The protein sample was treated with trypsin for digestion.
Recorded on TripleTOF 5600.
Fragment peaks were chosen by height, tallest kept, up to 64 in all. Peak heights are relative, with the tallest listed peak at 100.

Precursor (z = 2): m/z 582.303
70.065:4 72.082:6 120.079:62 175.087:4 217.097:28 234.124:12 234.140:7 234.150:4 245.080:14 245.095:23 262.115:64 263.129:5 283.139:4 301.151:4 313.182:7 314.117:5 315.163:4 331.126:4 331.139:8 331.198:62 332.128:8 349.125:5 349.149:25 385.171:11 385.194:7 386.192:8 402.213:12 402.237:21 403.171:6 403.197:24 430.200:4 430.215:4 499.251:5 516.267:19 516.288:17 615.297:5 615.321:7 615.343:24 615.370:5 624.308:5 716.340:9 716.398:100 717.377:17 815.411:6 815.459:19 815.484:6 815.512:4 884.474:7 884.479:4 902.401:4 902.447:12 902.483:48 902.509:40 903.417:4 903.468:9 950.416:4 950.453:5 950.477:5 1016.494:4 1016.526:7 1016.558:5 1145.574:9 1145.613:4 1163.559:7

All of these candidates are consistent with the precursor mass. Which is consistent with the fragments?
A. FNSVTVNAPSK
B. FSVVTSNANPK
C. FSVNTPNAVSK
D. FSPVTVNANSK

FNSVTVNAPSK, choice A. Matched fragment ions of the b and y series: 11 for A, 1 for B, 4 for C and 2 for D.

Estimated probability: 99%
Peak annotations: 234.140 [y2]; 331.198 [y3]; 402.237 [y4]; 516.288 [y5]; 615.343 [y6]; 716.398 [y7]; 815.459 [y8]; 902.483 [y9]; 1016.526 [y10]; 262.115 [b2]; 349.149 [b3]; 313.182 [y3-H2O]; 385.194 [y4-NH3]; 499.251 [y5-NH3]; 884.479 [y9-H2O]; 245.095 [b2-NH3]; 331.139 [b3-H2O]; 332.128 [b3-NH3]; 430.215 [b4-H2O]; 815.411 [b8-H2O]; 234.124 [a2]; 283.139 [NAP internal]; 301.151 [NSV internal]; 315.163 [TVN internal]; 70.065 [Imm-P]; 72.082 [Imm-V]; 120.079 [Imm-F]